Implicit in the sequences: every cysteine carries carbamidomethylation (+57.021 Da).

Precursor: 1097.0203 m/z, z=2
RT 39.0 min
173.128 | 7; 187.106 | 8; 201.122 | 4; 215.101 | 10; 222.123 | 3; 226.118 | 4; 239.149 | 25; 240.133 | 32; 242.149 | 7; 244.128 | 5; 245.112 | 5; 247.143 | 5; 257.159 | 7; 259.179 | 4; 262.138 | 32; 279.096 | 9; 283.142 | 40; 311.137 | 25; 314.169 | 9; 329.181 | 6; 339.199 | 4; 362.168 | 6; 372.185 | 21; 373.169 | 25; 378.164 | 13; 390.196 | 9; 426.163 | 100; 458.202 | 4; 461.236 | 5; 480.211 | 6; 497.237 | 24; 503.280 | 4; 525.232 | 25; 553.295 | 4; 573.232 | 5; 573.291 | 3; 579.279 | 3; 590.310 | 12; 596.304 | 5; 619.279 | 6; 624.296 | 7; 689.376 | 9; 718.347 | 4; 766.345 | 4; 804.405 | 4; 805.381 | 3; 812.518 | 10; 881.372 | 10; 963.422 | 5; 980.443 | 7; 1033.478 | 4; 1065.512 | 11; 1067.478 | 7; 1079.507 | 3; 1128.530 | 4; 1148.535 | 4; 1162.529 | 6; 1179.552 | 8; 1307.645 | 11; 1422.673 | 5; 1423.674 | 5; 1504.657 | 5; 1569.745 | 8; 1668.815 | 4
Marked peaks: 173.128 internal-SI-CO | 187.106 internal-VS | 201.122 internal-SI | 215.101 internal-DV | 242.149 internal-IQ | 244.128 y2-H2O | 245.112 y2-NH3 | 247.143 internal-VF | 257.159 internal-QK | 262.138 y2 | 279.096 internal-YD | 283.142 a2 | 311.137 b2 | 314.169 internal-DVV | 329.181 internal-SIQ | 362.168 internal-VFD | 372.185 y3-H2O | 373.169 y3-NH3 | 378.164 internal-YDV | 390.196 y3 | 426.163 b3 | 461.236 internal-DVVF | 497.237 a4 | 503.280 y4 | 525.232 b4 | 590.310 y5 | 596.304 a5 | 624.296 b5 | 689.376 y6 | 804.405 y7 | 1065.512 y10 | 1128.530 b9 | 1162.529 y11-NH3 | 1179.552 y11 | 1307.645 y12 | 1422.673 y13 | 1423.674 y13 isotope | 1504.657 b13 | 1569.745 y14 | 1668.815 y15
Rank 1: FYDVVFDKNGGFDVSIQKD (prob. 99%)
Modifications: none | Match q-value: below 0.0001 | From protein: Uncharacterized protein (Fjoh_4281, A5FBY0) | Organism: Flavobacterium johnsoniae

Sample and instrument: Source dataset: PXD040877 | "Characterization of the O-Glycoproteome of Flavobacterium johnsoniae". Sample from Flavobacterium johnsoniae UW101. Sample details: strain: UW101; material: soluble fraction; extract: SDS-PAGE gel bands, trypsin digest. The protease used was trypsin. The measurements were made on Orbitrap Fusion Lumos.